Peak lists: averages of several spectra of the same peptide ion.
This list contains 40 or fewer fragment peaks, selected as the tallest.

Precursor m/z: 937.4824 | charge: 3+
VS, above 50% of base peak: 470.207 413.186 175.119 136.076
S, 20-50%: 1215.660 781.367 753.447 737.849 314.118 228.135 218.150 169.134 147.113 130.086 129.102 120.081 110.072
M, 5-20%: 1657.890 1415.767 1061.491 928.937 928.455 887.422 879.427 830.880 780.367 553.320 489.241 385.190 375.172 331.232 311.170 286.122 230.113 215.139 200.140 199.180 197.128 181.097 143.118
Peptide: C(pyrocam)GIVGIAGVM(ox)PVNQSIYDALTVLQHR - highly likely, 90%
Monoisotopic mass: 2809.4255 Da
Explained intensity: 53%
Protein: Amidophosphoribosyltransferase (purF, P0AG16)
Protein's organism: Escherichia coli
Order not shown by the fragments: C1-I3, I6-Q14, S15-I16, Y17-V22, L23-H25
Peak annotations: {"110.072": "Imm-H", "136.076": "Imm-Y", "169.134": "int. PV-28", "175.119": "y1", "197.128": "int. PV", "215.139": "int. LT", "228.135": "int. AGV", "286.122": "a3", "311.170": "int. PVN", "314.118": "b3", "375.172": "int. AGVM(ox)", "385.190": "a4", "413.186": "b4", "470.207": "b5", "553.320": "y4", "1215.660": "y10", "1415.767": "y12"}

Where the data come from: Taxonomy: Escherichia coli. Fragmented by HCD.